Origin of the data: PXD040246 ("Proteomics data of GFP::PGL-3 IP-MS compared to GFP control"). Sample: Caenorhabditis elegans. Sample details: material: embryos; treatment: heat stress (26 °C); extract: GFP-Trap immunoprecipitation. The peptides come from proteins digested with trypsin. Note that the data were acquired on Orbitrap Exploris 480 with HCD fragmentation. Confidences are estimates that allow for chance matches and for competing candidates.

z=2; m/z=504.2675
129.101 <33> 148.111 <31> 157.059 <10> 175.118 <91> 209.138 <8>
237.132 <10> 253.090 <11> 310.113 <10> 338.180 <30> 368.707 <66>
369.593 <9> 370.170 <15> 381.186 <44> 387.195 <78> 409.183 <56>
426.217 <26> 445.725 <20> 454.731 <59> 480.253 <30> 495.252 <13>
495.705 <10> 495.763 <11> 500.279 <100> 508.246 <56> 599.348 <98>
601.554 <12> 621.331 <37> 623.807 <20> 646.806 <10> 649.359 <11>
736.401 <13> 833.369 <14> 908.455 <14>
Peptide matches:
1. VGDHVIPDR, probability 99%
Modified residues: none | Chemical formula: C43H70N14O14 | Theoretical neutral mass: 1006.5196 Da | Precursor mass error: +0.8 ppm | Bond coverage: 7 of 8 | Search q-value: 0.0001 | Protein: Enoyl-[acyl-carrier-protein] reductase, mitochondrial (W09H1.5, O45903) | Location: 99-107 | Protein's organism: Caenorhabditis elegans | Measured neutral mass: 1006.520 Da | Order taken from the database: P7-D8
Peak annotations:
- 500.28: y4
- 599.35: y5
- 175.12: y1
- 387.20: y3
- 368.71: y6(2+)
- 454.73: y8(2+)
- 508.25: b5
- 409.18: b4
- 381.19: a4
- 621.33: b6
- 129.10: a2
- 480.25: a5
- 426.22: y7(2+)
- 445.73: y8-18(2+)
- 370.17: y3-17
- 908.46: y8
- 736.40: y6
- 495.25: precursor-18(2+)
- 253.09: int DH
- 237.13: int HV
- 310.11: int GDH
- 209.14: int HV-28